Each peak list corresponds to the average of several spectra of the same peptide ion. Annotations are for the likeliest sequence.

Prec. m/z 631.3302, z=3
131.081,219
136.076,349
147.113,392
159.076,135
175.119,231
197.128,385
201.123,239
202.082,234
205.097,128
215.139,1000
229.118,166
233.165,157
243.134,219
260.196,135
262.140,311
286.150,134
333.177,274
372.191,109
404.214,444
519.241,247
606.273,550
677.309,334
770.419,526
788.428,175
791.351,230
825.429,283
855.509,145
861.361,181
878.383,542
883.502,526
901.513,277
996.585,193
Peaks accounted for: y1 (147.113) | y2 (262.140) | y3 (333.177) | y4 (404.214) | y5 (519.241) | y6 (606.273) | y7 (677.309) | y8 (791.351) | y9 (878.383) | y15++ (825.429) | b2 (243.134) | b6 (788.428) | b7 (901.513) | y9-NH3 (861.361) | b3-H2O (372.191) | b6-H2O (770.419) | b7-H2O (883.502) | b8-H2O (996.585) | a2 (215.139) | int(AS-CO) (131.081) | int(AS) (159.076) | int(IS) (201.123) | int(SN) (202.082) | int(RE) (286.150)
Candidates, best first:
#1 EIFLRELISNASDAADK 0.99
Mods: none
Bonds covered: 12 of 16
Taxon: Escherichia coli

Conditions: Sampled organism(s): Escherichia coli. The data were collected using HCD fragmentation.